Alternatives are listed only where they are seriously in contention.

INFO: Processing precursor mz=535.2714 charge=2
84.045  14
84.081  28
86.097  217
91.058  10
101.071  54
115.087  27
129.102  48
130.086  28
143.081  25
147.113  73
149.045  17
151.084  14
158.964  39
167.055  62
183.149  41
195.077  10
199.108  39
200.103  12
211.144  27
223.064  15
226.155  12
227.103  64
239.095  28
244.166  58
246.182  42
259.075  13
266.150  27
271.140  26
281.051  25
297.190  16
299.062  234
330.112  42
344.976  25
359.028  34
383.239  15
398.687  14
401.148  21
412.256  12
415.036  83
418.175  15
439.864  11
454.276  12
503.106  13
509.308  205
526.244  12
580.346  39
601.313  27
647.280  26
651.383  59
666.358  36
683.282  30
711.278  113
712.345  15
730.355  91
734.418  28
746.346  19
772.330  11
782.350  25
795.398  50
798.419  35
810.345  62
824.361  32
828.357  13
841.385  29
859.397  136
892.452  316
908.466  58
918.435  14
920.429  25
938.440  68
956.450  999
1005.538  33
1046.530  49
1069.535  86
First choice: IPEEM(ox)AHVK
Assignment confidence: secure, 99%
Theoretical neutral mass: 1068.5274 Da; Intensity explained: 60%; Bonds covered: 8 of 8; Protein: NADH-quinone oxidoreductase subunit M (nuoM, A0A060HPA2); Species: Nitrososphaera viennensis; Order not shown by the fragments: none
Fragment ions: 956.450 y8, 892.452 y8-CH4SO, 86.097 immonium L/I, 859.397 y7, 711.278 internal-PEEM(ox)AH, 730.355 y6, 1069.535 p, 147.113 y1, 938.440 y8-H2O, 227.103 internal-PE, 795.398 y7-CH4SO, 129.102 y1-H2O, 246.182 y2, 183.149 a2, 199.108 internal-PE-CO, 666.358 y6-CH4SO, 824.361 b7, 841.385 y7-H2O, 130.086 y1-NH3, 84.081 immonium K-NH3, 601.313 y5, 211.144 b2, 383.239 y3, 712.345 y6-H2O, 84.045 immonium E-H2O, 454.276 y4

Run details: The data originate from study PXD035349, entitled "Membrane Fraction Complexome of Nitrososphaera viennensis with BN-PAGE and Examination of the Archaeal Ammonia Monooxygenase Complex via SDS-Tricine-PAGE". Species: Nitrososphaera viennensis EN76. Experimental condition: strain: EN76; material: membrane fraction; medium: freshwater medium with ammonium chloride and pyruvate; setting: continuous bioreactor culture; extract: n-dodecyl-beta-D-maltoside solubilised membrane proteins, gel bands. Proteolysis was carried out with trypsin. Tandem mass spectra were obtained on Q Exactive HF. Processing: isotope clusters collapsed and converted to charge 1; other peaks left as measured.